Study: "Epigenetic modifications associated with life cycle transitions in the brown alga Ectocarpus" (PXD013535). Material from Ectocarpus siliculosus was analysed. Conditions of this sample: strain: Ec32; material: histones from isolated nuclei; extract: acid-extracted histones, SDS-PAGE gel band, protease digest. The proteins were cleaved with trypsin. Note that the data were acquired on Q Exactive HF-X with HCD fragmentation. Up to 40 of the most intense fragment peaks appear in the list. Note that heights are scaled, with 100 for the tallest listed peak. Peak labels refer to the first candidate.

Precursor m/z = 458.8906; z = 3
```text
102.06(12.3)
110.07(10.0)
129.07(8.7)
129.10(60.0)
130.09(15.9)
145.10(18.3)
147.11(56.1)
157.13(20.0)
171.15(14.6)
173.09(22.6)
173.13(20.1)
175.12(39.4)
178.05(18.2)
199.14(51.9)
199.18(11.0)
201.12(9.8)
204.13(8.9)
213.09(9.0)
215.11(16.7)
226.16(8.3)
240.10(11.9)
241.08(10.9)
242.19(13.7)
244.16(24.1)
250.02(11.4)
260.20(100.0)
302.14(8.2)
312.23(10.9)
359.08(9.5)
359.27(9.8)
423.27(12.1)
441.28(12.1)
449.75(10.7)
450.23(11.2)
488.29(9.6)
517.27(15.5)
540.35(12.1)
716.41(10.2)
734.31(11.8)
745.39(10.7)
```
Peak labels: a1 = 102.06, y1-H2O = 129.10, y1-NH3 = 130.09, y1 = 147.11, y2-H2O = 226.16, b2-H2O = 241.08, y2 = 244.16, y5 = 540.35
Putative IDs:
#1 EEM[Oxidation]TAEGAPKAPK - high, 90%
PTMs: oxidation on M3
Bond coverage: 3 of 12
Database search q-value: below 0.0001
Protein match: Eukaryotic elongation factor-1 B gamma (EEF1Bgamma, D7G6C4)
Residues: 210-222
Species: Ectocarpus siliculosus
Neutral mass: 1373.650 Da